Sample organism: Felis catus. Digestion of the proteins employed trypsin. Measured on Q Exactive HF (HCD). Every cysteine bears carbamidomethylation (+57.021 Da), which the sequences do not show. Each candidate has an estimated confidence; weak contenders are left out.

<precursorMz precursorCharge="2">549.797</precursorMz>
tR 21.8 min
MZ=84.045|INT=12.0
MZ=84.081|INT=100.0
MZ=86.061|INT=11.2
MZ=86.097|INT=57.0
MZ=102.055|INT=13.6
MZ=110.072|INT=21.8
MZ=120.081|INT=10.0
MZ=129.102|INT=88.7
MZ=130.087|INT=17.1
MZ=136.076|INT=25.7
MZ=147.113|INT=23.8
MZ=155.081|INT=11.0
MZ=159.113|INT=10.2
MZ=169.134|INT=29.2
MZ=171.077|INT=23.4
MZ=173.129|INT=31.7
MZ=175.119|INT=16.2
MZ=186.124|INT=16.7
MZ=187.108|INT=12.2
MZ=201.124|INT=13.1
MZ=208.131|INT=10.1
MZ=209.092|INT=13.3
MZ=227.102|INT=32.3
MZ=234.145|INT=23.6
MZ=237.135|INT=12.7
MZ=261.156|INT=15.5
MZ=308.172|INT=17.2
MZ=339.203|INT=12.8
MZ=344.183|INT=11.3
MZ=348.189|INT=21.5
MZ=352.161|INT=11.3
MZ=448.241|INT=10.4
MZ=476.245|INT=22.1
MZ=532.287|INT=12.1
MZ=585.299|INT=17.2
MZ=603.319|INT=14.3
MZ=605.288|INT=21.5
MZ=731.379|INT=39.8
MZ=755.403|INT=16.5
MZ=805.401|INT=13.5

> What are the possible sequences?
(ac)-TTVAVHVDSK, probability 0.99

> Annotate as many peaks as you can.
84.081 = imm(K-NH3) | 129.102 = y1-H2O | 227.102 = b2-H2O | 147.113 = y1 | 234.145 = y2 | 110.072 = imm(H) | 585.299 = y5 | 130.087 = y1-NH3 | 755.403 = y7 | 344.183 = b3 | 448.241 = y4
Looks chimeric with: KSDGKIDVSIEGASGGK, charge 3, m/z 549.96; its peaks: 261.156 = y3 | 348.189 = y4 | 476.245 = y6 | 605.288 = y7 | 805.401 = y9